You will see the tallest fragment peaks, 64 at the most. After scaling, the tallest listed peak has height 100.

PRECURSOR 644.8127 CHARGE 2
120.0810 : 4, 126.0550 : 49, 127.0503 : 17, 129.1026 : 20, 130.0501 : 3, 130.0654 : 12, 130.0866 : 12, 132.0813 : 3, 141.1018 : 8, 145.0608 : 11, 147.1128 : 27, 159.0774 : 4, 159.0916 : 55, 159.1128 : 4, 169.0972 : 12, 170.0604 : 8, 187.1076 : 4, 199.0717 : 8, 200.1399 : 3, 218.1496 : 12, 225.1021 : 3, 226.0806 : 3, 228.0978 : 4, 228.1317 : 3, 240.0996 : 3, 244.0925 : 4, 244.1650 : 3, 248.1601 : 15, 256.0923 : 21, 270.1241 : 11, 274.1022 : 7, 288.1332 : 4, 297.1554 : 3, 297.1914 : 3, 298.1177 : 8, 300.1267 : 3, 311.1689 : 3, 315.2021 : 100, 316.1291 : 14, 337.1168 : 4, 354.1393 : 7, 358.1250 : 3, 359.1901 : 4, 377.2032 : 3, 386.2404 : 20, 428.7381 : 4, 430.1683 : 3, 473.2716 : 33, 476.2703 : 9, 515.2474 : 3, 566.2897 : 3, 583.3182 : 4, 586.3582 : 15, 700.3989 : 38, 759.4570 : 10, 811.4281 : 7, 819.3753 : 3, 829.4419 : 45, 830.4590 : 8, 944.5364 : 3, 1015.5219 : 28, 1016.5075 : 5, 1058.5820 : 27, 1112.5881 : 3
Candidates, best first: {"GSEWENLSAPAK": "99%"}
Precursor mass error: +1.0 ppm
Matched intensity: 68%
Bond coverage: 10 of 11
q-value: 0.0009
Protein: Protein-export membrane protein SecG (secG, P0AGA1)
Precursor neutral mass: 1287.611 Da
Order not fixed by the main ion series: G1-S2
Annotated peaks: b2-H2O 127.05, y1-H2O 129.10, y1-NH3 130.09, int(AP-CO) 141.10, b2 145.06, y1 147.11, int(SA) 159.08, imm. W 159.09, int(AP) 169.10, y2-H2O 200.14, y2 218.15, int(EN-H2O) 226.08, int(EN) 244.09, b3-H2O 256.09, b3 274.10, int(EW-CO) 288.13, y3-H2O 297.19, int(EW-H2O) 298.12, y3 315.20, int(EW) 316.13, y4 386.24, y5 473.27, y6 586.36, y7 700.40, y8-H2O 811.43, y8 829.44, y9 1015.52

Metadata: The specimen is from Escherichia coli. Experimental condition: strain: JW0336 (Keio collection, lacI deletion); material: affinity-purified Pdu microcompartments; treatment: L-arabinose induction; dose: 0.4% L-arabinose; time: 1 h induction; medium: M9 minimal medium with 0.2% glucose; extract: SDS-PAGE gel band tryptic digest; method: nanoLC C18, solariX XR FT-ICR, HCD MS/MS. Protease for the digest: trypsin. Ions fragmented via HCD.